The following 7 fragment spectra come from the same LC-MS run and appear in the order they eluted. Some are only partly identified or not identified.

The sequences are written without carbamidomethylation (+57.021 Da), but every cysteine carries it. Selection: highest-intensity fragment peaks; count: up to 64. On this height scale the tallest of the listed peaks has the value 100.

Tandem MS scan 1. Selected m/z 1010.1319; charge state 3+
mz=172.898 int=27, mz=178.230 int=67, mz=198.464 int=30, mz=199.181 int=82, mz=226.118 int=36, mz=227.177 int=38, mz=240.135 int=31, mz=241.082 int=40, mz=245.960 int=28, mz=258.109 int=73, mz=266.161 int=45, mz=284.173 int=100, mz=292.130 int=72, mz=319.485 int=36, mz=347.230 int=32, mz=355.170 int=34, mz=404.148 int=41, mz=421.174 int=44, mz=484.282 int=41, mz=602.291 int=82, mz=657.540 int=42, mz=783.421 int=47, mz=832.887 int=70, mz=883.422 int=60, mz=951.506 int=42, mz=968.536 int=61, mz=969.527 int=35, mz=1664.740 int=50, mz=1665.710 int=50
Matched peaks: y2 = 284.173, y7 = 783.421, y9 = 968.536, y15 = 1665.710, b2 = 227.177, b4 = 484.282, y9-NH3 = 951.506, y16-H3PO4++ = 832.887, y17-H3PO4++ = 883.422, a2 = 199.181, int QE = 258.109, int YQ = 292.130, int QEY = 421.174
Possible sequences: {"ILQEYQVQYTPQGDS(+79.97)DDGKGNQTVHK": 0.80, "ILQEYQVQYT(+79.97)PQGDSDDGKGNQTVHK": 0.10}
Species: Mus musculus

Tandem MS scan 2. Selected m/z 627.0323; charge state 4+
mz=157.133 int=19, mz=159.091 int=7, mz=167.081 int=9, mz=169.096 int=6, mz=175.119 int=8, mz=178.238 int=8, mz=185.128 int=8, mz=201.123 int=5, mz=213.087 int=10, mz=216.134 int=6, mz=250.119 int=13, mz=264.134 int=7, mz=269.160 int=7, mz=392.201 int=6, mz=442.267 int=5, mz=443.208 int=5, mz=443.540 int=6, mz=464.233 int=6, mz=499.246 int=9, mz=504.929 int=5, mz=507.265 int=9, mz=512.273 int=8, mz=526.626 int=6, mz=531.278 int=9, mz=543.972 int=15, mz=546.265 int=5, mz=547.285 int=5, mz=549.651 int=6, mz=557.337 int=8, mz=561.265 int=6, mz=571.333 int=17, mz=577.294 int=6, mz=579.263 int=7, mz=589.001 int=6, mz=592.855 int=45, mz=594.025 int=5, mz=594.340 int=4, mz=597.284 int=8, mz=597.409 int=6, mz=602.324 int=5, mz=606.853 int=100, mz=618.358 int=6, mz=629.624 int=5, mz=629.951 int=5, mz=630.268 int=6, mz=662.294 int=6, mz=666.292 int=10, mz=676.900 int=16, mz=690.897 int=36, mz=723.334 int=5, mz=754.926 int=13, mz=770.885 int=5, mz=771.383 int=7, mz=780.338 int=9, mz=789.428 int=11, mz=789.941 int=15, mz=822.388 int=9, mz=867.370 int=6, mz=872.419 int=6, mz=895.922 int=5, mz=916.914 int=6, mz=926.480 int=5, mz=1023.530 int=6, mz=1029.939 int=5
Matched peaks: y3 = 464.233, y4 = 579.263, y5 = 666.292, y6 = 780.338, y7 = 867.370, b4 = 442.267, b14-H3PO4++ = 770.885, imm(W) = 159.091, b14-H3PO4++ isotope = 771.383
Possible sequences: {"KIAELEEERSQGS(+79.97)TSNSDWMK": 0.40, "KIAELEEERS(+79.97)QGSTSNSDWMK": 0.40, "KIAELEEERSQGST(+79.97)SNSDWMK": 0.10}
Species: Mus musculus

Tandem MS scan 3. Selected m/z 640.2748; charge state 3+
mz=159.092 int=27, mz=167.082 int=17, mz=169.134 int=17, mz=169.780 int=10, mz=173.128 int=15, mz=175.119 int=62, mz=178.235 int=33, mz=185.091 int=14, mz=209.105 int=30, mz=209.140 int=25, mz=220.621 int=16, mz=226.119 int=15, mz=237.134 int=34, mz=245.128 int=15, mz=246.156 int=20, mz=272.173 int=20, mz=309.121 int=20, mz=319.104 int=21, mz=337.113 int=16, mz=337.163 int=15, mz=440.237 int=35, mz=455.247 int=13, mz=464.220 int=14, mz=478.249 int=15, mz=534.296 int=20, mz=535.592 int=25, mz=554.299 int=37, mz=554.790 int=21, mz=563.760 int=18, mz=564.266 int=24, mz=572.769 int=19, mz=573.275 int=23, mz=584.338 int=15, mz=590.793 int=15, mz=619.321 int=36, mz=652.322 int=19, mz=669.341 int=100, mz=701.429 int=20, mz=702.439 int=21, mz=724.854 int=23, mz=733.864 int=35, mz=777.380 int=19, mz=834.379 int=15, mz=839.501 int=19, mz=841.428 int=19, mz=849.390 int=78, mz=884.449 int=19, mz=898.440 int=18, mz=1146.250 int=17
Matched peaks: y1 = 175.119, y3 = 440.237, y3++ = 220.621, y5 = 652.322, y8++ = 554.299, y10++ = 669.341, y11++ = 733.864, y12++ = 777.380, y11-H2O++ = 724.854, imm(W) = 159.092
Possible sequences: {"(-17.03)-QS(+79.97)SSETELRWPDHQR": 0.60, "(-17.03)-QSS(+79.97)SETELRWPDHQR": 0.40}
Species: Mus musculus

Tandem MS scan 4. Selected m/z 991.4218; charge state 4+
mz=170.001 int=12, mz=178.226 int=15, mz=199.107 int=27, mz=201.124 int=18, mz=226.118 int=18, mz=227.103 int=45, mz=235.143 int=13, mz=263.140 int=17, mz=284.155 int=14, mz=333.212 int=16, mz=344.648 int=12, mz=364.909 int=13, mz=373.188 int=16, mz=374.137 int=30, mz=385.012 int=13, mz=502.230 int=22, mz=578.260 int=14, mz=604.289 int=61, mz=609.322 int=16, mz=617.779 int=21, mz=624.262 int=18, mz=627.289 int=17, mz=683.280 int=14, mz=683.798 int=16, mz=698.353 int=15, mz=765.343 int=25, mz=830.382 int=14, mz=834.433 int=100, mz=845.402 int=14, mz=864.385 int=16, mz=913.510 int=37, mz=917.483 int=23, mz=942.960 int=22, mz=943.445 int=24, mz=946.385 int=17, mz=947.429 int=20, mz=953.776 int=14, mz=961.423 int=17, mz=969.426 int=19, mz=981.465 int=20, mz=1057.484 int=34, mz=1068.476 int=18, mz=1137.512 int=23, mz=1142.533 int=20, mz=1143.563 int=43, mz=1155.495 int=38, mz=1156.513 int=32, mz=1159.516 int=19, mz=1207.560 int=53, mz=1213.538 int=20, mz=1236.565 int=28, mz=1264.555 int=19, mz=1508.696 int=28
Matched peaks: y3 = 333.212, y5 = 609.322, y7 = 834.433, y8 = 981.465, y10 = 1207.560, y10++ = 604.289, b10 = 1057.484, y10-CH4SO = 1143.563, y17-NH3++ = 969.426, b4-NH3++ = 199.107, b23-H3PO4++ = 1155.495, a2 = 201.124, int PQF = 373.188, int PEM(+15.99) = 374.137, int PQFE = 502.230
Possible sequences: {"DLKGPSSQEDESGGLEDS(+79.97)PDRGACSTPEM(+15.99)PQFESVK": 0.35, "DLKGPSSQEDES(+79.97)GGLEDSPDRGACSTPEM(+15.99)PQFESVK": 0.10, "DLKGPSSQEDESGGLEDSPDRGACST(+79.97)PEM(+15.99)PQFESVK": 0.05}

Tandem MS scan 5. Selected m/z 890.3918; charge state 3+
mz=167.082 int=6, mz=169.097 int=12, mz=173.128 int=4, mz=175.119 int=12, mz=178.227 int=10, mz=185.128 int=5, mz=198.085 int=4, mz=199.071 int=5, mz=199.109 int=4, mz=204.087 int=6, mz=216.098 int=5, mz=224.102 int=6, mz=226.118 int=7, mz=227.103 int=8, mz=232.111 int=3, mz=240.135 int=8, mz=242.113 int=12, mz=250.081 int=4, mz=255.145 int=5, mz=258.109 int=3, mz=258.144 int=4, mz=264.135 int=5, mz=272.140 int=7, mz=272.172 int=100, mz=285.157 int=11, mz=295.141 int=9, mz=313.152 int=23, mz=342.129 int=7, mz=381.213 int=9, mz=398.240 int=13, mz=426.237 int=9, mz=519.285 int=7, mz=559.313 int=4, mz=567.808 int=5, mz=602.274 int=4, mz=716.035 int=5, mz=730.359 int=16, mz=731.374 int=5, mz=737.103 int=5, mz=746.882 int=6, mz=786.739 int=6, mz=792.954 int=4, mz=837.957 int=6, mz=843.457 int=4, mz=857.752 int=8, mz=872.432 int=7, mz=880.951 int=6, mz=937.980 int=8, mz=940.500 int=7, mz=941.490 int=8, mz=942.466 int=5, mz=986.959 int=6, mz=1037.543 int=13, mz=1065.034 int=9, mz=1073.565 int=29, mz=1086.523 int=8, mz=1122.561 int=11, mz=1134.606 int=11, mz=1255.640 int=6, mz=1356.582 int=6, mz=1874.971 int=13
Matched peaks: y6 = 730.359, y7 = 843.457, y8 = 940.500, y9 = 1037.543, y9++ = 519.285, y10 = 1134.606, y10++ = 567.808, y2-H2O = 258.144, b10-H3PO4 = 1086.523
Possible sequences: {"S(+79.97)SQSLEEKSQS(+79.97)PSPPPLPEDLEK": 0.15, "SSQSLEEKSQS(+79.97)PS(+79.97)PPPLPEDLEK": 0.15, "SSQS(+79.97)LEEKSQS(+79.97)PSPPPLPEDLEK": 0.15, "SS(+79.97)QSLEEKSQS(+79.97)PSPPPLPEDLEK": 0.10}

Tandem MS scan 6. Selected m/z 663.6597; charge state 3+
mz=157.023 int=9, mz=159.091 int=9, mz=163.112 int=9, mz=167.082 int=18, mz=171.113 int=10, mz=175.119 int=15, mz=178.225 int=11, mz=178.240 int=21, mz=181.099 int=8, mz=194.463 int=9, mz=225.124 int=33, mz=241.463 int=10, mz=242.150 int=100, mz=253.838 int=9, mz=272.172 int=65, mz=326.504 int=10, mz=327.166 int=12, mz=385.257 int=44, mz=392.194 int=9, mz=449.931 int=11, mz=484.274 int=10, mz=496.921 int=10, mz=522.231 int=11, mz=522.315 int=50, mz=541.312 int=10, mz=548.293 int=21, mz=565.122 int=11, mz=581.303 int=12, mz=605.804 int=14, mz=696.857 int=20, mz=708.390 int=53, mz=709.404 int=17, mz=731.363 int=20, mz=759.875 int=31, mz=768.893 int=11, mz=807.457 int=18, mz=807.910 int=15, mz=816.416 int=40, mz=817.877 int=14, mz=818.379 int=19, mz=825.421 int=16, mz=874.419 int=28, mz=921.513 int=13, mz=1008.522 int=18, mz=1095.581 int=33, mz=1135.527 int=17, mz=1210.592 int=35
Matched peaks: y1 = 175.119, y2 = 272.172, y3 = 385.257, y4 = 522.315, y5 = 708.390, y6 = 807.457, y7 = 921.513, y8 = 1008.522, y9 = 1095.581, y9++ = 548.293, y10 = 1210.592, y10++ = 605.804, y14++ = 817.877, y15++ = 874.419, b2 = 242.150, y12-H3PO4++ = 696.857, y14-H3PO4++ = 768.893, y15-H3PO4++ = 825.421, b2-NH3 = 225.124, int LG = 171.113, imm(W) = 159.091, y14++ isotope = 818.379
Possible sequences: {"LQLGSS(+79.97)LDSSNVWHLPR": 0.80, "LQLGS(+79.97)SLDSSNVWHLPR": 0.15}

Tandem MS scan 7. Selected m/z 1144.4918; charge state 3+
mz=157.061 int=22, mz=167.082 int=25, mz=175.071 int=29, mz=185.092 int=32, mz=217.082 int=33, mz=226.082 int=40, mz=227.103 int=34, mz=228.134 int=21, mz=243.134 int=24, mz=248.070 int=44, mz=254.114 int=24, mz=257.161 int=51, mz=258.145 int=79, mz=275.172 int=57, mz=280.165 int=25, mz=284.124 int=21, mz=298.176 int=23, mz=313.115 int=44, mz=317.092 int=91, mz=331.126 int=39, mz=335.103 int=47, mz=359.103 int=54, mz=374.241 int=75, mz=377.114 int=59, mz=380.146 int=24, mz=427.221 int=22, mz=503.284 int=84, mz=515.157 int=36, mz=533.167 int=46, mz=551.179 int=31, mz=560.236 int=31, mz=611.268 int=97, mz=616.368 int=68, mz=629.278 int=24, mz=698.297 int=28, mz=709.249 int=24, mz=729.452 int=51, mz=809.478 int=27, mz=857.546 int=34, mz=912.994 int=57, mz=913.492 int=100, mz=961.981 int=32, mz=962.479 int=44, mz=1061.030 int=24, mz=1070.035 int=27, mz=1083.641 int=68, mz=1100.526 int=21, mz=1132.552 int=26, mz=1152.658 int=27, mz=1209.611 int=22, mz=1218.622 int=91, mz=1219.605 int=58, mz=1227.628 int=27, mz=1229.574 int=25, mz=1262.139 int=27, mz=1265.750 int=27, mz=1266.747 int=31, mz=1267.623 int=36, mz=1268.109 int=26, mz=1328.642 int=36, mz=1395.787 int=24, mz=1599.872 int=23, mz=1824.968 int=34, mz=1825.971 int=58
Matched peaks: y2 = 275.172, y3 = 374.241, y4 = 503.284, y5 = 616.368, y6 = 729.452, y7 = 857.546, y9 = 1083.641, y16++ = 961.981, b2 = 175.071, b3 = 335.103, b5 = 551.179, y2-H2O = 257.161, y2-NH3 = 258.145, y10-H3PO4 = 1152.658, y11-H3PO4 = 1265.750, y16-H3PO4 = 1824.968, y16-H3PO4++ = 912.994, b2-H2O = 157.061, b3-H2O = 317.092, b5-H2O = 533.167, int PSI-H2O = 280.165, int PEG = 284.124, int PSI = 298.176, int CSE-H2O = 359.103, int CSE = 377.114, int SEY = 380.146, int PSIE = 427.221, int PEGFE = 560.236, int PSIES(+79.97)D = 709.249, y16-H3PO4++ isotope = 913.492, y16++ isotope = 962.479, y11-H3PO4 isotope = 1266.747, y16-H3PO4 isotope = 1825.971
Possible sequences: {"SSCSEYSPSIES(+79.97)DPEGFEIS(+79.97)PEKIIEVQK": 0.70, "SSCSEYS(+79.97)PSIESDPEGFEIS(+79.97)PEKIIEVQK": 0.15}
Species: Mus musculus

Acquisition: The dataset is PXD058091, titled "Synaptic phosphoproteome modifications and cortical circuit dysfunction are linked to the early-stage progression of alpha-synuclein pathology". Source species: Mus musculus. Mice were injected in the cortex or striatum with mouse alpha-synuclein preformed fibrils (PFFs) or monomeric alpha-synuclein as control to model early synucleinopathy. Phosphoproteomics of sensorimotor cortex homogenates 3 months post-injection compares PFF- versus monomer-injected animals for each injection site. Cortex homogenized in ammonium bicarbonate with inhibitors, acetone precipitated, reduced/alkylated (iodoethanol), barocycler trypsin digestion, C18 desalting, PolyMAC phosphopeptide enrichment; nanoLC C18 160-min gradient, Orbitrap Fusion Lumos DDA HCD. The sample: strain: C57; material: sensorimotor cortex homogenate; treatment: monomeric alpha-synuclein (control); time: 3 months post-injection; extract: phosphopeptide enrichment (PolyMAC). Proteolysis was carried out with trypsin. Acquisition details: instrument Orbitrap Fusion Lumos, fragmentation HCD.